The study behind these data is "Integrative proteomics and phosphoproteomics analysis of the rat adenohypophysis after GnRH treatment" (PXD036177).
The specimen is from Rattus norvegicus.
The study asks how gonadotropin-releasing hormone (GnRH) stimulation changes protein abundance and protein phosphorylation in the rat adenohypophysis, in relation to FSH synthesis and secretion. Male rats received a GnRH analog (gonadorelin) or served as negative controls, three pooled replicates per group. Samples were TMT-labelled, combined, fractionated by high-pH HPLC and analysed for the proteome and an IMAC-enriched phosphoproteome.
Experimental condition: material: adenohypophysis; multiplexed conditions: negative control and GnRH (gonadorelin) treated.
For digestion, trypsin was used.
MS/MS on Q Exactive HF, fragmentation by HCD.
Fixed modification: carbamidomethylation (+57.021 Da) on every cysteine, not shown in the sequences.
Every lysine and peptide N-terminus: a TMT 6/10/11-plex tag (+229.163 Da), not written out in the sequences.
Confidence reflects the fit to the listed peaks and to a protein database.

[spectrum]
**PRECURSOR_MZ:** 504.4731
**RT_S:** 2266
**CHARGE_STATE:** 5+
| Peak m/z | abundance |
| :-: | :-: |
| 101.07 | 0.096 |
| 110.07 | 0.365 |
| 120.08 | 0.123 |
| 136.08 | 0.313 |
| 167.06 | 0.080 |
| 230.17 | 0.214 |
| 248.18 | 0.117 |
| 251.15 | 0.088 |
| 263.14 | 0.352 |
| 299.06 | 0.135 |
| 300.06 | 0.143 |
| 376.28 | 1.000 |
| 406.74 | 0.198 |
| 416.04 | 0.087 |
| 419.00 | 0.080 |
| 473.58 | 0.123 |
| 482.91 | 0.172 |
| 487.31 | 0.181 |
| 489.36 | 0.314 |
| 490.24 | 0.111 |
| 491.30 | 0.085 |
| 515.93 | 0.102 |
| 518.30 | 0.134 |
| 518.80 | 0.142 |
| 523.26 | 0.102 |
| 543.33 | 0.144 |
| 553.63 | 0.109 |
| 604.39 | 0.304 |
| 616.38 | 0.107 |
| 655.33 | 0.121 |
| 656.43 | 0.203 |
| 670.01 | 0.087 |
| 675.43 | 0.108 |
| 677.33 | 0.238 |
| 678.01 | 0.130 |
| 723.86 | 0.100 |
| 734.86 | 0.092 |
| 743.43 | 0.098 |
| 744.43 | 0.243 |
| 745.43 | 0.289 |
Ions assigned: none made
Putative peptide: no confident match
Measured neutral mass: 2517.329 Da